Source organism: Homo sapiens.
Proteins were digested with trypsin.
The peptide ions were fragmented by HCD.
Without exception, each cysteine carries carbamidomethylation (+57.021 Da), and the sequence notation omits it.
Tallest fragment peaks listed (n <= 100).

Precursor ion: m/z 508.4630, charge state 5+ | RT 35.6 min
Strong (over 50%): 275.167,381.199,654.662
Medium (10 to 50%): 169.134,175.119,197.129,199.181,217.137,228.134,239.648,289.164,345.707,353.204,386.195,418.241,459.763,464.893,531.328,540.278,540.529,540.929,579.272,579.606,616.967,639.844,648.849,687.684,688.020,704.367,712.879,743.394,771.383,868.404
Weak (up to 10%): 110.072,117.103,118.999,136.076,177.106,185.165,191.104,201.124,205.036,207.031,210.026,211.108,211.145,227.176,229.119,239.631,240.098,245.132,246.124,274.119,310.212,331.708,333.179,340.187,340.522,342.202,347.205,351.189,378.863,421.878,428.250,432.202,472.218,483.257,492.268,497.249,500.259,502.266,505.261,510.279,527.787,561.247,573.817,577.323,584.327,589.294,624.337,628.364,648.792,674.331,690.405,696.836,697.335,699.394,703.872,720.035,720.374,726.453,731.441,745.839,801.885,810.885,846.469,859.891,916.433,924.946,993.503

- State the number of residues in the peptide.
  Residue count: 20.

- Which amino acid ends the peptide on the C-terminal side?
  Arginine, i.e. R.

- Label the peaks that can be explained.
  175.119 y1 +R | 239.648 y3^2 +FR | 510.279 y7^2 | 340.522 y7^3 | 378.863 y8^3 +D | 421.878 y9^3 +E | 696.836 y10^2 +E | 464.893 y10^3 | 810.885 y12^2 +LD | 540.929 y12^3 | 868.404 y13^2 +D | 579.272 y13^3 | 924.946 y14^2 +I | 616.967 y14^3 | 654.662 y15^3 +I | 720.035 y17^3 +PV | 381.199 b3 +RSH | 191.104 b3^2 | 239.631 b4^2 +P | 577.323 b5 +V | 289.164 b5^2 | 690.405 b6 +I | 345.707 b6^2 | 459.763 b8^2 +ID | 573.817 b10^2 +LD | 745.839 y11-NH3^2 | 801.885 y12-H2O^2 | 859.891 y13-NH3^2 | 916.433 y14-NH3^2 | 353.204 a3 | 169.134 internal-PV-CO | 197.129 internal-PV | 199.181 internal-II-CO | 201.124 internal-ID-CO | 227.176 internal-II | 229.119 internal-ID | 310.212 internal-PVI | 342.202 internal-IID | 110.072 immonium H | 579.606 y13^3 isotope | 697.335 y10^2 isotope | 720.374 y17^3 isotope

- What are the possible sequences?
  1. RSHPVIIDLDEEDRQQEFRR (near certain, 99%)